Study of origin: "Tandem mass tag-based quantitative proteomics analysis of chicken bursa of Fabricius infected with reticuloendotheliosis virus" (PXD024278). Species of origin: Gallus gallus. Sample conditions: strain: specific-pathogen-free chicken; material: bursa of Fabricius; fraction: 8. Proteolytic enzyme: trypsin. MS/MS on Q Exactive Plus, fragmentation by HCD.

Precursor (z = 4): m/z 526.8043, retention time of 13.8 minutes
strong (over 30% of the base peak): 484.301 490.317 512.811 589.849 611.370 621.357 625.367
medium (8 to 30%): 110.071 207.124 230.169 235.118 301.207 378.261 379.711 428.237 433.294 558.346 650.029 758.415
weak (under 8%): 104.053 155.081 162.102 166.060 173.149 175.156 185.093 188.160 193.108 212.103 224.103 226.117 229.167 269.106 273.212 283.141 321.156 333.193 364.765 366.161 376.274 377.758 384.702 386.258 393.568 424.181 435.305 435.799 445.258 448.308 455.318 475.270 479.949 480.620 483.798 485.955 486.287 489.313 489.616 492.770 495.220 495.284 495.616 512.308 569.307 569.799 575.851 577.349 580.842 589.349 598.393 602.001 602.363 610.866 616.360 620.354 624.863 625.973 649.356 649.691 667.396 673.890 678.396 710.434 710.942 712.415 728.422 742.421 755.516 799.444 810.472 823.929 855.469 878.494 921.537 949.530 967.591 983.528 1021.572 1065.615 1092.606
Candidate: [TMT6plex]-APK[TMT6plex]PDGPGAPHMGGK[TMT6plex] 99%
Calculated mass: 2103.1868 Da
Mass error: +0.6 ppm
Cleavages seen: 12 of 14
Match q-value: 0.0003
Protein match: RNA-binding protein FUS (Q6J4Y8)
Protein's organism: Gallus gallus
Order not fixed by the main ion series: P2-K3, P4-D5
Peak identities: 104.053 is imm. M; 110.071 is imm. H; 155.081 is GP internal; 207.124 is PH-CO internal; 212.103 is GPG internal; 226.117 is PGA internal; 230.169 is tag ion; 235.118 is PH internal; 269.106 is HM internal; 273.212 is a1+; 283.141 is GPGA internal; 301.207 is b1+; 366.161 is PHM internal; 376.274 is y1+; 378.261 is b3++; 379.711 is y5++; 424.181 is PDGPG internal; 428.237 is y6++; 433.294 is y2+; 455.318 is PK[TMT6plex] internal; 484.301 is b5++; 490.317 is y3+; 495.220 is PDGPGA internal; 495.284 is b11+++; 495.616 is b11+++ M+1; 512.811 is b6++; 569.307 is y10++; 580.842 is b8-H2O++; 589.849 is b8++; 602.001 is y14+++; 616.360 is b9-H2O++; 621.357 is y4+; 625.367 is b9++; 667.396 is PK[TMT6plex]PD internal; 673.890 is b10++; 742.421 is b11++; 755.516 is b3+; 758.415 is y5+; 855.469 is y6+; 967.591 is b5+; 983.528 is y8+